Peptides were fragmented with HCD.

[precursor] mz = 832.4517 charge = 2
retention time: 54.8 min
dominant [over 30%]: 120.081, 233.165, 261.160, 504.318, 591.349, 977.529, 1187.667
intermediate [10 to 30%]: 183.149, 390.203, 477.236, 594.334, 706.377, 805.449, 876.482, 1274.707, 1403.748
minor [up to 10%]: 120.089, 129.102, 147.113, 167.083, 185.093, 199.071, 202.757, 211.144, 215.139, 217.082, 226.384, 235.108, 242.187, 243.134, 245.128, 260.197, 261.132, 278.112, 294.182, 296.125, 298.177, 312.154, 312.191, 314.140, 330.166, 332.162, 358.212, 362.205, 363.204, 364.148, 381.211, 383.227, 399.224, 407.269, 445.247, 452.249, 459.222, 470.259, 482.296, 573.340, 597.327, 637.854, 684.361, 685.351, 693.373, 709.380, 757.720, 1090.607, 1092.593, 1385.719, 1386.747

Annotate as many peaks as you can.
{"120.081": "F immonium", "129.102": "y1-H2O+", "147.113": "y1+", "167.083": "SP-H2O internal", "183.149": "PI-CO internal", "185.093": "SP internal", "199.071": "ES-H2O internal", "211.144": "PI internal", "215.139": "IT internal", "217.082": "ES internal", "233.165": "a2+", "242.187": "y2-H2O+", "243.134": "LE internal", "245.128": "PF internal", "260.197": "y2+", "261.160": "b2+", "294.182": "PIT-H2O internal", "298.177": "SPI internal", "312.154": "LES-H2O internal", "312.191": "PIT internal", "330.166": "LES internal", "332.162": "SPF internal", "358.212": "PFL internal", "362.205": "a3+", "383.227": "PITA internal", "390.203": "b3+", "399.224": "SPIT internal", "407.269": "y3+", "445.247": "SPFL internal", "459.222": "b4-H2O+", "477.236": "b4+", "482.296": "PITAV internal", "504.318": "y4+", "573.340": "y5-H2O+", "591.349": "y5+", "594.334": "y11++", "597.327": "PITAVD internal", "637.854": "y12++", "693.373": "y13-H2O++", "706.377": "y6+", "805.449": "y7+", "876.482": "y8+", "977.529": "y9+", "1090.607": "y10+", "1187.667": "y11+", "1274.707": "y12+", "1385.719": "y13-H2O+", "1403.748": "y13+"}

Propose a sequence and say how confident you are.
{"FLESPITAVDSPFLK": "99%"}